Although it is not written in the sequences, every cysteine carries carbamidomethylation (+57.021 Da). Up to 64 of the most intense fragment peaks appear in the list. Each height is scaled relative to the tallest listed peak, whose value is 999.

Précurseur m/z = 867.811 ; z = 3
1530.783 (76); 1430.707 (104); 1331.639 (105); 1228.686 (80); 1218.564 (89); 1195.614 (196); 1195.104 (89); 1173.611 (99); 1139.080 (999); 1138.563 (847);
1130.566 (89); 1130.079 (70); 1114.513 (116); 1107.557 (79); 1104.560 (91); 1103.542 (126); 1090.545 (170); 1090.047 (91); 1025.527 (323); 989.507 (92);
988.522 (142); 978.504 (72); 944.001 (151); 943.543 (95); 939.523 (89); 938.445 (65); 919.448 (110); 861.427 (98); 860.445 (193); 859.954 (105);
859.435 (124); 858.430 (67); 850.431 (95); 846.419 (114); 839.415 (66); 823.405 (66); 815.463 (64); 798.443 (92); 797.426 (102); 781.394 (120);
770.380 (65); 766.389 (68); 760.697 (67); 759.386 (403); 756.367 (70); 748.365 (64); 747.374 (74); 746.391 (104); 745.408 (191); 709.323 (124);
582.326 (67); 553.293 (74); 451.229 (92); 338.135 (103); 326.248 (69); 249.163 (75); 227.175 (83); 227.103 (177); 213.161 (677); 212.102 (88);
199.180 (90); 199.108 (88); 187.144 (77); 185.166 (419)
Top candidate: VLLPEYGGTK(+14.02)VVLDDKDYFLFR
ID confidence: 0.80
Observed mass: 2600.411 Da
Ions assigned:
* 582.326 = y_4+
* 745.408 = y_5+
* 860.445 = y_6+
* 988.522 = y_7+
* 1103.542 = y_8+
* 1218.564 = y_9+
* 1331.639 = y_10+
* 1430.707 = y_11+
* 944.001 = y_16++
* 1025.527 = y_17++
* 1090.047 = y_18++
* 1138.563 = y_19++
* 759.386 = y_19+++
* 1195.104 = y_20++
* 213.161 = b_2+
* 326.248 = b_3+
* 1130.079 = y_19-NH3++
* 798.443 = b_15-H2O++
* 185.166 = a_2+
* 199.180 = internal-LL-CO
* 227.175 = internal-LL
* 1090.545 = y_18++ M+1
* 1195.614 = y_20++ M+1

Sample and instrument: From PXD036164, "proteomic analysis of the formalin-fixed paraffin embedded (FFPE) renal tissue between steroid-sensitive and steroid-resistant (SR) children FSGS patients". organism=Homo sapiens. Protease: trypsin. The fragmentation method was HCD, and the measurements were made on Q Exactive HF.